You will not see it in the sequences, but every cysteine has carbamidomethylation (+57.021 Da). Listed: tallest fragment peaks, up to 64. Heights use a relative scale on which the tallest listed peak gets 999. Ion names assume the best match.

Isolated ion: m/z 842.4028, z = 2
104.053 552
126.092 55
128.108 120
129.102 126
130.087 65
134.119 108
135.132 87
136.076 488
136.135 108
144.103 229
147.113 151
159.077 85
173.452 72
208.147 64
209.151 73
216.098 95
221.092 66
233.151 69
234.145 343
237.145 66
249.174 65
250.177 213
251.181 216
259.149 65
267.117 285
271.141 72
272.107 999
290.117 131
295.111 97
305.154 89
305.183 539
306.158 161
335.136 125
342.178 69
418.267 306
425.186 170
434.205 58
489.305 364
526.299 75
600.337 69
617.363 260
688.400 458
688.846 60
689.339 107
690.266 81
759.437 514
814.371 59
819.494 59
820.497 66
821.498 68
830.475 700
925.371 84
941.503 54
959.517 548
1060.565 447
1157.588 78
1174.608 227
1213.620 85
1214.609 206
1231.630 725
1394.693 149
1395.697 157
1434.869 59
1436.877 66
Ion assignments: y1 (147.11); y2 (234.15); y3 (305.18); y4 (418.27); y5 (489.31); y6 (617.36); y7 (688.40); y8 (759.44); y9 (830.48); y10 (959.52); y11 (1060.57); y12 (1174.61); y13 (1231.63); y14 (1394.69); b2 (159.08); b3 (290.12); b9 (925.37); y1-H2O (129.10); y1-NH3 (130.09); y6-NH3 (600.34); y10-H2O (941.50); y12-NH3 (1157.59); y13-H2O (1213.62); y13-NH3 (1214.61); y14-H2O^2 (688.85); y14-NH3^2 (689.34); b3-H2O (272.11); int NT (216.10); int YG (221.09); int MY-CO (267.12); int AAQ (271.14); int MY (295.11); int YGN (335.14); int AAAQ (342.18); imm(M) (104.05); imm(Y) (136.08); y14 M+1 (1395.70)
Leading candidate: ASMYGNTEAAAQALASK - 99%
Mass error: -1.4 ppm
Intensity explained: 79%
Backbone bonds with an ion: 15 of 16
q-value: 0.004
Observed mass: 1682.791 Da
Stretches of unproven order: A1-S2

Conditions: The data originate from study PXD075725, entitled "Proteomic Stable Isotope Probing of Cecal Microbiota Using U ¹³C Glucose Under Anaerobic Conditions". Recorded for this sample: organism: mouse cecal microbiota; treatment: 100% U-13C glucose labelling; medium: deoxygenated M9 medium with 0.3 g/L sodium thioglycolate; setting: anaerobic incubation. Cleavage enzyme: trypsin. Fragment spectra were generated by HCD and measured on Orbitrap Fusion Lumos.